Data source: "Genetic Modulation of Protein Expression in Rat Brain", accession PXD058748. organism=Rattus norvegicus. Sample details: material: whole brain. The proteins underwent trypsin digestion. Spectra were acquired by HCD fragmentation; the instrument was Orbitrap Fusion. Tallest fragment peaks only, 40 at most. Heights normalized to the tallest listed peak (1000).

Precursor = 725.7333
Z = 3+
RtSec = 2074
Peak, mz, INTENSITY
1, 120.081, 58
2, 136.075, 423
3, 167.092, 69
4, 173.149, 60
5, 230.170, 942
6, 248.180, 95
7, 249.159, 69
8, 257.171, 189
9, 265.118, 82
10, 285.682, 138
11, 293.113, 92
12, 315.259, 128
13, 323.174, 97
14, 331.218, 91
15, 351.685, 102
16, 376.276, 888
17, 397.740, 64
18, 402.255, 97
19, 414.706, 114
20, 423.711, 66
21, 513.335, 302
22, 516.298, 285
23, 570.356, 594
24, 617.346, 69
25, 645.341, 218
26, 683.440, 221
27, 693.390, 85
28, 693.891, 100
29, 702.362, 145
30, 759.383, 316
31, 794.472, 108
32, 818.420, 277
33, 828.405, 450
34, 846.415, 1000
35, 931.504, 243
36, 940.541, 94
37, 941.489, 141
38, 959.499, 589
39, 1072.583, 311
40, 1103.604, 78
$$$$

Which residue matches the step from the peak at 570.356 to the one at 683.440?
The gap comes to 113.084. The residue that fits is leucine or isoleucine (L/I), residue mass 113.084.

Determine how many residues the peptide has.
16 residues.

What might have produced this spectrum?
{"(+229.16)-TANEGGSLLYEQLGHK(+229.16)": "99%"}

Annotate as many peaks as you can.
* 136.075 = imm(Y)
* 230.170 = whole tag
* 257.171 = y2²⁺
* 265.118 = internal-YE-CO
* 285.682 = y3²⁺
* 293.113 = internal-YE
* 331.218 = b1
* 376.276 = y1
* 397.740 = y5-NH3²⁺
* 402.255 = b2
* 513.335 = y2
* 516.298 = b3
* 570.356 = y3
* 617.346 = a4
* 645.341 = b4
* 683.440 = y4
* 702.362 = b5
* 759.383 = b6
* 794.472 = y5-NH3
* 818.420 = a7
* 828.405 = b7-H2O
* 846.415 = b7
* 931.504 = a8
* 940.541 = y6
* 941.489 = b8-H2O
* 959.499 = b8
* 1072.583 = b9
* 1103.604 = y7